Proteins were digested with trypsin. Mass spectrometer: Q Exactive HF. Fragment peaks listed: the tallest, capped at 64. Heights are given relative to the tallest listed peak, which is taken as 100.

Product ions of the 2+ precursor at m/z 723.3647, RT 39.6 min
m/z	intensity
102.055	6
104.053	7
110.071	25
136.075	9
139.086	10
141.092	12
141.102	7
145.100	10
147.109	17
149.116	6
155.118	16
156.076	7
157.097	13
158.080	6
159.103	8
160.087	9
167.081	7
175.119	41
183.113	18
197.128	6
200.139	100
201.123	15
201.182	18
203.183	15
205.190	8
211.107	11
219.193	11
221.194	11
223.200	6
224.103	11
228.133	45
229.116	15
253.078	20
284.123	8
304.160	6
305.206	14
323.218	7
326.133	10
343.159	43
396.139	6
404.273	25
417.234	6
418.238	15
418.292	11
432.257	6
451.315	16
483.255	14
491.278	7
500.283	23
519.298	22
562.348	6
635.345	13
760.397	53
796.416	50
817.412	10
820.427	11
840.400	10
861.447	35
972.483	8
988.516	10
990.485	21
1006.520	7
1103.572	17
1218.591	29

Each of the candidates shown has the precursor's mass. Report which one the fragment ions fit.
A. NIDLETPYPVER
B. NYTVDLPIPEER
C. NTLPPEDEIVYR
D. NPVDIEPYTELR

Choice A (NIDLETPYPVER). Number of matched b and y ions: 10 for A, 2 for B, 1 for C and 1 for D.

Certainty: 0.99
Fragment assignments: 102.055 = imm. E, 136.075 = imm. Y, 175.119 = y1, 197.128 = internal PV, 200.139 = a2, 201.123 = internal ID-CO, 211.107 = b2-NH3, 228.133 = b2, 229.116 = internal ID, 304.160 = y2, 326.133 = b3-NH3, 343.159 = b3, 483.255 = y4-NH3, 500.283 = y4, 760.397 = y6, 861.447 = y7, 972.483 = y8-H2O, 990.485 = y8, 1103.572 = y9, 1218.591 = y10